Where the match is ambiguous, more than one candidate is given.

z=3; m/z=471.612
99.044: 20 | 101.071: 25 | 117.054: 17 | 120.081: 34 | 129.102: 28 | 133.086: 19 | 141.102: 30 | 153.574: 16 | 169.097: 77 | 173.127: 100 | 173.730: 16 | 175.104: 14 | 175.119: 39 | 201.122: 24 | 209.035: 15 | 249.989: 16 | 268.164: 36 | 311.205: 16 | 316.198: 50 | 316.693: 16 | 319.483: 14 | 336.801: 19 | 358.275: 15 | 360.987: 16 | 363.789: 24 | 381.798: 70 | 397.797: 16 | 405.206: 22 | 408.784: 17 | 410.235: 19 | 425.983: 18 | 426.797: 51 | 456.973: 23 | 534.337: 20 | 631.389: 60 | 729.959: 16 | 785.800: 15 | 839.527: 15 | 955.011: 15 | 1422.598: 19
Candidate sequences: {"TVPAVAAATPFVLR": "90%"}
Modified residues: none
Chemical formula: C66H109N17O17
Explained intensity: 35%
Organism: Nitrospira moscoviensis
Order not shown by the fragments: T1-V2, P3-T9, F11-L13
Peak assignments: y1 at 175.119; y4 at 534.337; y5 at 631.389; y5++ at 316.198; b2 at 201.122; a2 at 173.127; int. VPA at 268.164; int. PAVAA at 410.235; imm. F at 120.081

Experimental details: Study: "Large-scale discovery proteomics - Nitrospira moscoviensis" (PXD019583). Sample: Nitrospira moscoviensis. Sample details: run type: fraction series; strain: M-1; genome: NZ_CP011801.1; material: cells; medium: NOB mineral salts medium with nitrite; setting: membrane bioreactor, steady state; extract: soluble protein fraction, high pH reversed-phase fractionated; fraction: high pH fraction 7. Digestion enzyme: trypsin. These spectra were measured on Q Exactive.